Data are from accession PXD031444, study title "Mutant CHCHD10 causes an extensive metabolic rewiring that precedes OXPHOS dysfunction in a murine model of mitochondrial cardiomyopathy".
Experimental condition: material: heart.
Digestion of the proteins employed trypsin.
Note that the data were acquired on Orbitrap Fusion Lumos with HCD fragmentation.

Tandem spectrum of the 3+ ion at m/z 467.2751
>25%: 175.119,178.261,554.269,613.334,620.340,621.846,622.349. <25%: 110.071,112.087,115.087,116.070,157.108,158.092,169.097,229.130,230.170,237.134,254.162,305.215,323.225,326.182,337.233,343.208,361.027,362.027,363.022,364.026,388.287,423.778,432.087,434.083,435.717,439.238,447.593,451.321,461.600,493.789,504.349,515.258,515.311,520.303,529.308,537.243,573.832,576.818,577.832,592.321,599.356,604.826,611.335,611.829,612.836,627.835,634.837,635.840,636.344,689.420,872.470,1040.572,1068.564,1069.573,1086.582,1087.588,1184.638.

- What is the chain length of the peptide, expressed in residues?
  Length: 10 residues.

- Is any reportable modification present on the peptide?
  Reportable modification: yes; a TMTpro tag on K6.

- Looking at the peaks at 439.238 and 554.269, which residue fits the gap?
  gap=115.031; residue=aspartate (D); residue mass=115.027

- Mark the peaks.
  {"y1 +R": 175.12, "y3 +PA": 343.21, "y5++ +K(tmtpro)A": 423.78, "y8++ +QGD": 573.83, "b2 +RP": 254.16, "b4 +QG": 439.24, "b5 +D": 554.27, "b6++ +K(tmtpro)": 493.79, "b7++ +A": 529.31, "b8++ +P": 577.83, "y1-H2O": 157.11, "y1-NH3": 158.09, "y2-NH3": 229.13, "y3-NH3": 326.18, "b2-NH3": 237.13, "b5-NH3": 537.24, "b7-NH3": 1040.57, "b7-H2O++": 520.30, "precursor-NH3+++": 461.60, "AP internal": 169.10, "K(tmtpro)A internal": 504.35, "R-NH3 immonium": 112.09, "cleaved tag": 305.22}

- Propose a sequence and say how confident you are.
  RPQGDK(tmtpro)APAR, confident

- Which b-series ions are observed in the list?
  b2, b4, b5, b6, b7 and b8.